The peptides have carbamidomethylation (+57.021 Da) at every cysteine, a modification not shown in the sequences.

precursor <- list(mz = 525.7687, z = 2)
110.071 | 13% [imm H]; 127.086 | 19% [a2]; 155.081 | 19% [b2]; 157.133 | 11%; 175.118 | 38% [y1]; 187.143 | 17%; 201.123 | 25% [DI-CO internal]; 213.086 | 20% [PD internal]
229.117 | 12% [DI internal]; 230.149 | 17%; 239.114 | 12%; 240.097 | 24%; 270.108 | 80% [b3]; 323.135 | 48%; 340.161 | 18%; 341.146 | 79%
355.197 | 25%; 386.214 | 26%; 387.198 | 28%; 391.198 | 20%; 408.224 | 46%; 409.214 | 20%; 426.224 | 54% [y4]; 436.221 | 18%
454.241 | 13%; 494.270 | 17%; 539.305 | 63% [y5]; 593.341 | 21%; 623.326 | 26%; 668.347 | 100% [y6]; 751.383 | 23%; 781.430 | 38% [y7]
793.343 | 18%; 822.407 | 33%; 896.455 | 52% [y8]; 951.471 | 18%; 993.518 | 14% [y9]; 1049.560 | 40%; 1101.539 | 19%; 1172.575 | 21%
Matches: {"GPDIELGHGR": "confident, 99%"}
Mass error: -2.4 ppm; Cleavages seen: 7 of 9; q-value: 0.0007; Observed mass: 1049.523 Da; Order taken from the database: G7-G9

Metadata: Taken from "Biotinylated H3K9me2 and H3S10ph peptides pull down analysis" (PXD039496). Taxonomy: Mus musculus. The sample: strain: EGFP-SSC cell line; material: spermatogonial stem cell lysate; treatment: H3K9me2 peptide bait; time: 48 h differentiation co-culture; extract: biotin-streptavidin peptide pull-down, on-bead digest. Enzyme used for proteolysis: trypsin. The mass spectrometer used for acquisition was Orbitrap Fusion Lumos. Fragments with a clear isotope pattern were recalculated as singly charged ions.